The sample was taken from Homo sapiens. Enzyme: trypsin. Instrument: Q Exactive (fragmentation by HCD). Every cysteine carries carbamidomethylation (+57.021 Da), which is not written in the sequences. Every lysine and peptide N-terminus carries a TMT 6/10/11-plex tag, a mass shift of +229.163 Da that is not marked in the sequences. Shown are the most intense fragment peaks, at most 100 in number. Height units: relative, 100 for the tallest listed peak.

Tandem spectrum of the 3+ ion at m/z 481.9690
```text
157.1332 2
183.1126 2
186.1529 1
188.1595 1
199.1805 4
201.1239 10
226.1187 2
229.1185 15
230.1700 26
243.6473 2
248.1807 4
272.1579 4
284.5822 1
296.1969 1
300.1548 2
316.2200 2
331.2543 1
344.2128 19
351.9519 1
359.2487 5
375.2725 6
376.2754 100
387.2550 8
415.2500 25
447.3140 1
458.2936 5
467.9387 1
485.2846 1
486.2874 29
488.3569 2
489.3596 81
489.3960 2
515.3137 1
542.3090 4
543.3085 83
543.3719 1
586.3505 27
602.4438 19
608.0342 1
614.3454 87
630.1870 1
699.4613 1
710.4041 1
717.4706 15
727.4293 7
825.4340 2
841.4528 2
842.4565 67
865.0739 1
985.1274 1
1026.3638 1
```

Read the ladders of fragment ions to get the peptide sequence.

The neutral mass calculated from the precursor m/z 481.9690 and charge 3+ is 1442.885 Da.

From a start of water plus a proton (19.018), the y ions read from the C-terminal end:
y1 376.2754: +357.2576 = K(+229.16)
y2 489.3596: +113.0842 = L/I
y3 602.4438: +113.0842 = L/I
y4 717.4706: +115.0268 = D
Taking the last y ion from MH+ leaves 726.42 = an unread stretch

b-ion series, N-terminus onward, starting at 1.007 (a proton):
b1 344.2128: +343.2055 = N with the terminal +229.16
b2 415.2500: +71.0372 = A
b3 486.2874: +71.0374 = A
b4 543.3085: +57.0211 = G
b5 614.3454: +71.0369 = A
b6 727.4293: +113.0839 = L/I
b7 842.4565: +115.0272 = D
Step from the last b ion to MH+ less water: 583.43 = an unread stretch

Sequence matched: NAAGALDLLK (theoretical mass 1442.886 Da). The steps do not tell L from I, so the letters chosen there are not shown by the ladders.

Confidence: 99%
Peak identities: 376.2754 y1 +K, 489.3596 y2 +L, 602.4438 y3 +L, 717.4706 y4 +D, 344.2128 b1 +N, 415.2500 b2 +A, 486.2874 b3 +A, 543.3085 b4 +G, 614.3454 b5 +A, 727.4293 b6 +L, 842.4565 b7 +D, 359.2487 y1-NH3, 699.4613 y4-H2O, 710.4041 b6-NH3, 825.4340 b7-NH3, 316.2200 a1, 387.2550 a2, 458.2936 a3, 515.3137 a4, 586.3505 a5, 201.1239 int(LD-CO), 229.1185 int(LD), 300.1548 int(ALD), 230.1700 cleaved tag